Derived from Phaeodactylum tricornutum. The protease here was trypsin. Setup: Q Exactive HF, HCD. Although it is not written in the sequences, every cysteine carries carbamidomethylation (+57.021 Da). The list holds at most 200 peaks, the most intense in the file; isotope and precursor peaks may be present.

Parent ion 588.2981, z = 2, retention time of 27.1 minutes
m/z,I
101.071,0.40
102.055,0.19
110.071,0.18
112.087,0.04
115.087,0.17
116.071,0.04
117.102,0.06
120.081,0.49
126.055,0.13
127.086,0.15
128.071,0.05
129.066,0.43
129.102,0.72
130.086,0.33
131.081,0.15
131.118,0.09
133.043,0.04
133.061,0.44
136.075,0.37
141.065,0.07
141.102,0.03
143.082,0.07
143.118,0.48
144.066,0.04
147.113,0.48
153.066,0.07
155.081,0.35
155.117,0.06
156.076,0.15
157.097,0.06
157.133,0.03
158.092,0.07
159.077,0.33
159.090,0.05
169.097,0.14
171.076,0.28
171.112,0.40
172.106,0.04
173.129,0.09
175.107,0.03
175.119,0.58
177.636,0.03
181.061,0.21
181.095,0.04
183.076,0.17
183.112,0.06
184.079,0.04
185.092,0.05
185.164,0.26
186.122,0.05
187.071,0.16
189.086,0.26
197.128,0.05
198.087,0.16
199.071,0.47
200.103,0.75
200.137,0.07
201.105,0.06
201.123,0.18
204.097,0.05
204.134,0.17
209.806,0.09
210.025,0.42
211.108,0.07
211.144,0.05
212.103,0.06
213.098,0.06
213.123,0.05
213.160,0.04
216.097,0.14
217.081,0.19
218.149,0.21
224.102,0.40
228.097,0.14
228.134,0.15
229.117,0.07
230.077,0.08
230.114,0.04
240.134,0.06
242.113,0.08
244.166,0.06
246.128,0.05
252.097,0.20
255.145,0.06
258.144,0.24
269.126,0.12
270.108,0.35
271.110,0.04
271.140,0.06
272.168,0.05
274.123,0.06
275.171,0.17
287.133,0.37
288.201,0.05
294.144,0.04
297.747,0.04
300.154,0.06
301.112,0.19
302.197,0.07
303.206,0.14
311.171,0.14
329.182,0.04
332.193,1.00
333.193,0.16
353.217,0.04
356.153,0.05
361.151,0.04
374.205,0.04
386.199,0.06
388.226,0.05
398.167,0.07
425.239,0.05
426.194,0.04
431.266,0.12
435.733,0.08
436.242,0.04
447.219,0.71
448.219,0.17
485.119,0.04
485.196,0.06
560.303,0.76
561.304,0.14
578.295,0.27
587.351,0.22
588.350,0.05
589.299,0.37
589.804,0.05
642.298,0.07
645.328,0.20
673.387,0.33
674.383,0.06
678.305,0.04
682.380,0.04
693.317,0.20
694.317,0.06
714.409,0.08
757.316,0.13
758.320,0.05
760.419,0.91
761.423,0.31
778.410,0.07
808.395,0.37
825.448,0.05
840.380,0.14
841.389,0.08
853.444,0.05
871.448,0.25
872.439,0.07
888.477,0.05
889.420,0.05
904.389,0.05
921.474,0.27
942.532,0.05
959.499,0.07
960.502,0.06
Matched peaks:
147.113 → y1 +K
218.149 → y2 +A
275.171 → y3 +G
332.193 → y4 +G
447.219 → y5 +D
560.303 → y6 +I
673.387 → y7 +I
760.419 → y8 +S
888.477 → y9 +Q
217.081 → b2 +ES
129.102 → y1-H2O
130.086 → y1-NH3
200.137 → y2-H2O
201.123 → y2-NH3
258.144 → y3-NH3
871.448 → y9-NH3
435.733 → y9-H2O^2+
199.071 → b2-H2O
270.108 → b3-H2O
398.167 → b4-H2O
485.196 → b5-H2O
102.055 → a1
189.086 → a2
230.077 → int(DGG)
269.126 → int(SAQ-H2O)
287.133 → int(SAQ)
301.112 → int(DGGA)
311.171 → int(QSI-H2O)
329.182 → int(QSI)
101.071 → imm. Q
271.110 → b3-H2O M+1
333.193 → y4 M+1
448.219 → y5 M+1
561.304 → y6 M+1
761.423 → y8 M+1
Leading candidate: ESAQSIIDGGAK (confident, 99%)
Precursor mass error: -1.1 ppm
Cleavages seen: 10 of 11
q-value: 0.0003
Protein match: Glyceraldehyde-3-phosphate dehydrogenase (GapC1, Q9M7R4)
Protein positions: 144-155
Protein's organism: Phaeodactylum tricornutum
Residues whose order the peaks leave open: E1-S2